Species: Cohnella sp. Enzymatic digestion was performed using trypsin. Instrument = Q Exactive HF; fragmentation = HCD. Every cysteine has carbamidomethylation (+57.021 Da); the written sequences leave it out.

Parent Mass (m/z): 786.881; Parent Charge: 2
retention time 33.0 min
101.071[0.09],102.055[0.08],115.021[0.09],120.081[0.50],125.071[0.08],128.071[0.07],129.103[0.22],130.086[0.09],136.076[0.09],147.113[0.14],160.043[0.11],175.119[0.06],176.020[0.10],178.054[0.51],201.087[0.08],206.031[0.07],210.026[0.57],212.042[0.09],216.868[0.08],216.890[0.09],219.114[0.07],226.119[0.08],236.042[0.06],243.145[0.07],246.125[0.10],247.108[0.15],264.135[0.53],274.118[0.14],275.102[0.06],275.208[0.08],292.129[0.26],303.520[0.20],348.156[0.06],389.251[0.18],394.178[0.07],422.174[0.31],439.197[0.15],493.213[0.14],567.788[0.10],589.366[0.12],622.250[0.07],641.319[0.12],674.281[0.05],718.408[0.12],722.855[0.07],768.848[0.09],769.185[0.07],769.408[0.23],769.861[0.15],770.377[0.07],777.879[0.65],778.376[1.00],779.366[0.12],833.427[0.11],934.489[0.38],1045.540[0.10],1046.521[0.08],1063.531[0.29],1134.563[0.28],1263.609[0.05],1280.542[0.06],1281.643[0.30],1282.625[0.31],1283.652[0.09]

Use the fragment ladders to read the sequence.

The 2+ precursor ion, m/z 786.881, has neutral mass 1571.747 Da.

y fragments, read from the C-terminus, starting with one water and one proton (19.018):
y1 147.113: +128.095 = K
y2 275.208: +128.095 = K
y3 389.251: +114.043 = N
y5 589.366: +200.115 = a gap that may be L/I + S, or T + V (this step gives no order)
y6 718.408: +129.042 = E
y7 833.427: +115.019 = D
y8 934.489: +101.062 = T
y9 1063.531: +129.042 = E
y10 1134.563: +71.032 = A
y11 1281.643: +147.080 = F
Mass difference, last y ion to MH+: 291.11 = a gap that may be Q + Y (this step gives no order)

b series from the N-terminal end, starting value H+ (1.007):
b2 292.129: +291.122 = a gap that may be Q + Y (this step gives no order)
b3 439.197: +147.068 = F

These singly charged ions give only part of the sequence: [291.122]FAETDE[200.115]NKK.

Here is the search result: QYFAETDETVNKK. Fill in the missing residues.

Gap 291.122 -> QY (291.122)
Gap 200.115 -> TV (200.116)
Its calculated mass is 1571.747 Da, and the precursor gives 1571.747.

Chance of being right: 0.99
Explained peaks: 101.071: a1, 102.055: Imm-E, 120.081: Imm-F, 129.103: y1-18, 130.086: y1-17, 136.076: Imm-Y, 147.113: y1, 201.087: int(AE), 219.114: int(FA), 243.145: int(NK), 264.135: a2, 274.118: b2-18, 275.102: b2-17, 275.208: y2, 292.129: b2, 348.156: int(FAE), 389.251: y3, 422.174: b3-17, 439.197: b3, 493.213: b4-17, 567.788: y10^2+, 589.366: y5, 622.250: b5-17, 641.319: y11^2+, 718.408: y6, 722.855: y12^2+, 777.879: prec-18^2+, 778.376: prec-17^2+, 833.427: y7, 934.489: y8, 1063.531: y9, 1134.563: y10, 1263.609: y11-18, 1280.542: b11-18, 1281.643: y11